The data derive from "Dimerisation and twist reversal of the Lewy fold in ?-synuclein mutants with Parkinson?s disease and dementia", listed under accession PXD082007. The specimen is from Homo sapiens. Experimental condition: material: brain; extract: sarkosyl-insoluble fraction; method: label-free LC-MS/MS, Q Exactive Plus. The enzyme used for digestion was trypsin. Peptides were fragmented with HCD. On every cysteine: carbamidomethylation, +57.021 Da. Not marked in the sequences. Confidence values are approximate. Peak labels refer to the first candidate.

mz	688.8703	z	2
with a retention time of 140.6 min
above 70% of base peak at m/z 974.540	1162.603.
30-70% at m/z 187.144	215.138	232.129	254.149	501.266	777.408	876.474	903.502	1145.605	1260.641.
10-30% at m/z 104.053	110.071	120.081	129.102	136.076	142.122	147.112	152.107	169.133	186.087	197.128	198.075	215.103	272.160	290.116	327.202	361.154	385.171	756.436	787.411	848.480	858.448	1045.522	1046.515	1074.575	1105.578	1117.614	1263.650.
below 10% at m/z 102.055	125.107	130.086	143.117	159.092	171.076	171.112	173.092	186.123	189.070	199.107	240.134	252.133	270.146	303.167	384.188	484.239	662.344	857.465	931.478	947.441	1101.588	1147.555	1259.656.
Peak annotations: 104.053 = imm M | 120.081 = imm F | 171.112 = int. PT-CO | 173.092 = int. TA | 186.087 = int. AN | 187.144 = a2 | 189.070 = int. GM | 197.128 = b2-H2O | 199.107 = int. PT | 215.103 = y2-NH3 | 215.138 = b2 | 232.129 = y2 | 252.133 = int. PTA-H2O | 254.149 = b3-H2O | 270.146 = int. PTA | 272.160 = b3 | 290.116 = int. TGM | 303.167 = y3 | 361.154 = int. TGMA | 384.188 = int. PTAN | 484.239 = y5-NH3 | 501.266 = y5 | 756.436 = y7 | 777.408 = b7 | 848.480 = a8 | 876.474 = b8 | 903.502 = y8 | 974.540 = y9 | 1074.575 = b10 | 1105.578 = y10 | 1117.614 = a11 | 1145.605 = b11 | 1162.603 = y11 | 1259.656 = b12 | 1263.650 = y12
Interpretation: LTGMAFRVPTANV (0.99)
Calculated mass: 1375.7282 Da
Precursor mass error: -1.6 ppm
Backbone bonds with an ion: 11 of 12
Organism: Homo sapiens
Neutral mass: 1375.726 Da
Cleavage: one end was not made by the enzyme
Stretches of unproven order: P9-T10